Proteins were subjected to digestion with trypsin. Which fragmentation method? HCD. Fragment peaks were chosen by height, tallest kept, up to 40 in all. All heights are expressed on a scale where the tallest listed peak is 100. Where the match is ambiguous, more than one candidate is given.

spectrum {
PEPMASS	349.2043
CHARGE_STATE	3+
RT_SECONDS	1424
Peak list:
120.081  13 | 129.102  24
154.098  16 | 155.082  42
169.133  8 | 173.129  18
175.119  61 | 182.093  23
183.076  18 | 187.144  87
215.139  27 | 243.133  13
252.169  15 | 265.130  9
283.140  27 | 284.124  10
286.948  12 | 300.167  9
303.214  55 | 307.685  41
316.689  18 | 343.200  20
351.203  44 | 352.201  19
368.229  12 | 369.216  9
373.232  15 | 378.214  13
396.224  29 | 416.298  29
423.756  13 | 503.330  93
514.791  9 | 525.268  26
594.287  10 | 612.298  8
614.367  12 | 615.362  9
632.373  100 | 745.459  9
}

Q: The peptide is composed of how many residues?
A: Length: 9 residues.

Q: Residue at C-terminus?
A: That is arginine (R).

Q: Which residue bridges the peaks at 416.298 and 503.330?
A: The peaks are 87.032 apart, matching serine (S) with residue mass 87.032.

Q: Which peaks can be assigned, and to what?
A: 175.119 is y1; 303.214 is y2; 416.298 is y3; 503.330 is y4; 252.169 is y4²⁺; 632.373 is y5; 316.689 is y5²⁺; 745.459 is y6; 373.232 is y6²⁺; 423.756 is y7²⁺; 614.367 is y5-H2O; 307.685 is y5-H2O²⁺; 182.093 is b2-H2O; 183.076 is b2-NH3; 283.140 is b3-H2O; 284.124 is b3-NH3; 396.224 is b4-H2O; 525.268 is b5-H2O; 612.298 is b6-H2O; 343.200 is p-H2O³⁺; 187.144 is internal TI-CO; 215.139 is internal TI; 243.133 is internal IE

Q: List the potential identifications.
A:
- QATIESLKR - 0.99

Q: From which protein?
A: Transcription elongation factor A N-terminal and central domain-containing protein 2 (TCEANC2, Q96MN5), residues 27 to 35.

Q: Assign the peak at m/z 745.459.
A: The peak at m/z 745.459 is the ion y6, which here means the last 6 residues (IESLKR), charge 1+.